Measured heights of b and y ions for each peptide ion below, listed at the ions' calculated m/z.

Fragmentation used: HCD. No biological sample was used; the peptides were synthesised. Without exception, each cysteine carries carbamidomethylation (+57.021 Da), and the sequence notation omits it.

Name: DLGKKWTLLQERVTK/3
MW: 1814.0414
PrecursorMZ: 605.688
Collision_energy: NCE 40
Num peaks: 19
147.113 97 y1
229.118 34 b2
248.160 17 y2
347.229 5 y3
437.261 11 y7++
503.330 18 y4
542.330 5 b5
544.327 5 y9++
632.373 48 y5
637.367 7 y10++
701.414 12 y11++
728.409 7 b6
760.431 100 y6
829.457 9 b7
873.515 73 y7
942.541 6 b8
986.599 28 y8
1087.647 26 y9
1273.726 17 y10

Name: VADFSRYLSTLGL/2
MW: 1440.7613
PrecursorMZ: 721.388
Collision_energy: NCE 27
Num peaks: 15
132.102 14 y1
171.113 37 b2
189.123 69 y2
286.140 20 b3
302.207 44 y3
476.748 15 b8++
490.287 14 y5
655.841 60 b12++
676.341 13 b6
952.489 67 b8
1039.521 27 b9
1140.568 100 b10
1253.652 38 b11
1271.663 21 y11
1310.674 20 b12

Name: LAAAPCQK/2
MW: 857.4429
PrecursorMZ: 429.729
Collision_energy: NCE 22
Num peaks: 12
147.113 3 y1
185.128 54 b2
256.166 23 b3
266.631 7 y4++
275.171 1 y2
327.203 14 b4
337.668 7 y6++
373.187 3 y7++
532.255 55 y4
603.292 18 y5
674.329 100 y6
745.366 29 y7

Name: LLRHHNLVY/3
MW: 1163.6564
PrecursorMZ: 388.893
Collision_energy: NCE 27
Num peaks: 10
182.081 30 y1
227.175 2 b2
329.201 6 b5++
383.277 1 b3
386.222 100 b6++
442.764 59 b7++
492.299 8 b8++
520.335 5 b4
657.394 4 b5
771.437 2 b6

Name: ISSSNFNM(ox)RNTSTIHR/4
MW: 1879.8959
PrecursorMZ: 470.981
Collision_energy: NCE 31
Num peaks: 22
156.593 5 y2++
175.119 66 y1
201.123 50 b2
263.658 8 y4++
307.174 4 y5++
312.178 33 y2
357.698 4 y6++
425.262 35 y3
492.770 22 y8++
502.913 4 y12+++
526.310 63 y4
531.923 4 y13+++
560.934 11 y14+++
566.288 29 y9++
589.945 4 y15+++
613.342 55 y5
623.309 100 y10++
696.844 97 y11++
753.865 77 y12++
797.381 91 y13++
828.432 12 y7
840.897 14 y14++

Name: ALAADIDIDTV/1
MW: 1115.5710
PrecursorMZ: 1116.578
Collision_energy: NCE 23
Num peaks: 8
442.230 37 b5
555.314 45 b6
670.341 86 b7
675.356 11 y6
783.425 100 b8
790.383 7 y7
898.452 53 b9
999.499 52 b10

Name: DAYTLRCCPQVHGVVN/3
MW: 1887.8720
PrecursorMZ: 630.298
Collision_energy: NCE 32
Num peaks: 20
133.061 100 y1
187.071 23 b2
232.129 11 y2
350.135 5 b3
451.182 4 b4
525.278 9 y5
624.346 6 y6
633.274 3 b10++
663.314 6 y11++
719.856 8 y12++
720.367 8 b6
751.337 14 b12++
770.380 23 y13++
779.848 40 b13++
829.382 19 b14++
849.458 7 y8
851.911 17 y14++
878.917 7 b15++
1040.429 4 b8
1364.609 5 b11

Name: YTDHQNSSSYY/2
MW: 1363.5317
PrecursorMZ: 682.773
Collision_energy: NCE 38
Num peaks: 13
182.081 100 y1
265.118 7 b2
345.145 39 y2
380.156 13 b6++
423.672 5 b7++
517.204 50 b4
519.209 2 y4
606.241 6 y5
645.263 72 b5
759.306 45 b6
846.338 29 b7
933.370 9 b8
1020.402 13 b9

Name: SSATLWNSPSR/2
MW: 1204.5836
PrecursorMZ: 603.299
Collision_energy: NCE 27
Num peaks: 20
175.071 7 b2
175.119 2 y1
246.108 6 b3
262.151 1 y2
347.156 15 b4
359.204 13 y3
373.683 2 y6++
430.225 3 y7++
446.236 18 y4
460.240 10 b5
480.749 2 y8++
516.267 3 y9++
560.279 43 y5
646.320 4 b6
746.358 100 y6
760.362 1 b7
847.394 2 b8
859.442 35 y7
960.490 22 y8
1031.527 10 y9